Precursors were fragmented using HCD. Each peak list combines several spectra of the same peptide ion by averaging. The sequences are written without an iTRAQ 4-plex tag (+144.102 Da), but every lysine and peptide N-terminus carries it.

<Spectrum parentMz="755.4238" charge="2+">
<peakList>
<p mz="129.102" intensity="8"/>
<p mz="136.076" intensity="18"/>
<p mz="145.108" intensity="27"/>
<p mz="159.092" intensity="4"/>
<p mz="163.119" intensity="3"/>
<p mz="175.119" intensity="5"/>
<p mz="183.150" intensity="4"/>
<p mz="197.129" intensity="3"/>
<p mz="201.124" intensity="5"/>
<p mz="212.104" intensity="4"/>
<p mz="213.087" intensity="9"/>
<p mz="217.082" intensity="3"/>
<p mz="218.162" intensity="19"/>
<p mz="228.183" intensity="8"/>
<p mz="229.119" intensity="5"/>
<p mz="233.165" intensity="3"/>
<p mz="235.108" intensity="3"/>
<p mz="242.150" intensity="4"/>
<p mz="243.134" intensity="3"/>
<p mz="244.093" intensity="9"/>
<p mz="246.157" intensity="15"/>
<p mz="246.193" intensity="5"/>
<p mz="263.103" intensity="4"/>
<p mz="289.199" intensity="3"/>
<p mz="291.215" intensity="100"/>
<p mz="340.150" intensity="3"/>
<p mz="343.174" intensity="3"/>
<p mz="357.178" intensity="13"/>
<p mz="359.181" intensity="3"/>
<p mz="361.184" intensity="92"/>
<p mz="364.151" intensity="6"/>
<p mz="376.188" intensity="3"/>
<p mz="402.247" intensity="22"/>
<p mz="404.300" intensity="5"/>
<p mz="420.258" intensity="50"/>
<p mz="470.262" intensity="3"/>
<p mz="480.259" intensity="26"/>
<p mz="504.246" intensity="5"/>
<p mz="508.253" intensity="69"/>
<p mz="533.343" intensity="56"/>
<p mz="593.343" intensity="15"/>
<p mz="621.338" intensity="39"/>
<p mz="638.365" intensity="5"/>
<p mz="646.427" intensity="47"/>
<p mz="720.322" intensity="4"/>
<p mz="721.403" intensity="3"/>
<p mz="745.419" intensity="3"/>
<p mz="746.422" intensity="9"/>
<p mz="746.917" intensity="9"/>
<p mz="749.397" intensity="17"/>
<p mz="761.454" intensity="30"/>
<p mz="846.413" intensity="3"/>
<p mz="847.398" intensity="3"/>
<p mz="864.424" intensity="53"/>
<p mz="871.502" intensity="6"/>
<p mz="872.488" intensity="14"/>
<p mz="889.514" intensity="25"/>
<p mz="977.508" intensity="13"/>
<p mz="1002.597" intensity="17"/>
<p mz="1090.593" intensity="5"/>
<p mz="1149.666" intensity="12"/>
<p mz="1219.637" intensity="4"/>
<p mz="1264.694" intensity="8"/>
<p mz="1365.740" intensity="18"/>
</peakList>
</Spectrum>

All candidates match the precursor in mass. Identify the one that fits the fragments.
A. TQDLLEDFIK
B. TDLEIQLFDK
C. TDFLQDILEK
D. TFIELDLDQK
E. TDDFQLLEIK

Answer: C

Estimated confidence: 0.99
Assignments: y1 +K (291.215), y2 +E (420.258), y3 +L (533.343), y4 +I (646.427), y5 +D (761.454), y6 +Q (889.514), y7 +L (1002.597), y8 +F (1149.666), y9 +D (1264.694), b1 +T (246.157), b2 +D (361.184), b3 +F (508.253), b4 +L (621.338), b5 +Q (749.397), b6 +D (864.424), b7 +I (977.508), b8 +L (1090.593), b9 +E (1219.637), y2-18 (402.247), y6-18 (871.502), y6-17 (872.488), b2-18 (343.174), b6-18 (846.413), b6-17 (847.398), a1 (218.162), a3 (480.259), a4 (593.343), a5 (721.403), prec-18^2+ (746.422), prec-17^2+ (746.917), int. DI-28 (201.124), int. DI (229.119), int. DF-28 (235.108), int. LQ (242.150), int. LE (243.134), int. QD (244.093), int. DF (263.103), int. LQD (357.178), int. DFL (376.188), int. LQDI (470.262), int. DFLQ (504.246), intact tag (145.108)